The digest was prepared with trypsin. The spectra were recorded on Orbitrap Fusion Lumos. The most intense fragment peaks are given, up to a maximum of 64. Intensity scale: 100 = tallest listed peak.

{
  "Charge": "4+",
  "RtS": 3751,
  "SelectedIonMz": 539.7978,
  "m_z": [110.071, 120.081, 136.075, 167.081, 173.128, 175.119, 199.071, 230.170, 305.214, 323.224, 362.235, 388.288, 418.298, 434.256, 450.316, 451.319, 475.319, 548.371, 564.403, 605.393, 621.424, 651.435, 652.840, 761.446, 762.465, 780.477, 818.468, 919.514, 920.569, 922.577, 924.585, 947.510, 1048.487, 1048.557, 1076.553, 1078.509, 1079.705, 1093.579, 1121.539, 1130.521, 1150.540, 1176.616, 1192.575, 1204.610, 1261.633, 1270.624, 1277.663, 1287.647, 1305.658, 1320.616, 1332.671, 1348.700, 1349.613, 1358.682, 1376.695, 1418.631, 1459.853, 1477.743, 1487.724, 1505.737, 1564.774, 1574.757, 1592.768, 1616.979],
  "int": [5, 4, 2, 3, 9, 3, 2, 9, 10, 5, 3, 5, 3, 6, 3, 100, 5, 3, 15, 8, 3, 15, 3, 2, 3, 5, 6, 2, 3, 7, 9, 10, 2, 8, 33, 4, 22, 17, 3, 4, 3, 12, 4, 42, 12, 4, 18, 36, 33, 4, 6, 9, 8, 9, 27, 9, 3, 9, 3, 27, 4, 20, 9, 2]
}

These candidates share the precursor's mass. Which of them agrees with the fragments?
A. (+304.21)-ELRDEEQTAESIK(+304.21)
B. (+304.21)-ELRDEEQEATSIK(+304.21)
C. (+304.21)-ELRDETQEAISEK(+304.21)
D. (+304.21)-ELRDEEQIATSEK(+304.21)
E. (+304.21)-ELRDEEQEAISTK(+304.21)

It is A, (+304.21)-ELRDEEQTAESIK(+304.21). Per candidate, the matched b and y ions number 13 for A, 10 for B, 9 for C, 6 for D and 6 for E.

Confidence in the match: confident, 99%
Fragment annotation: 451.319 y(1) | 1204.610 b(7) | 1287.647 b(8)-H2O | 1305.658 b(8) | 1076.553 b(6) | 1376.695 b(9) | 1505.737 b(10) | 1574.757 b(11)-H2O | 1277.663 a(8) | 564.403 y(2) | 651.435 y(3) | 1176.616 a(7) | 947.510 b(5) | 305.214 tag ion | 1348.700 a(9) | 1358.682 b(9)-H2O | 1477.743 a(10) | 1592.768 b(11) | 1048.557 a(6) | 434.256 b(1) | 818.468 b(4) | 780.477 y(4) | 1564.774 a(11) | 762.465 y(4)-H2O | 1487.724 b(10)-H2O | 919.514 a(5)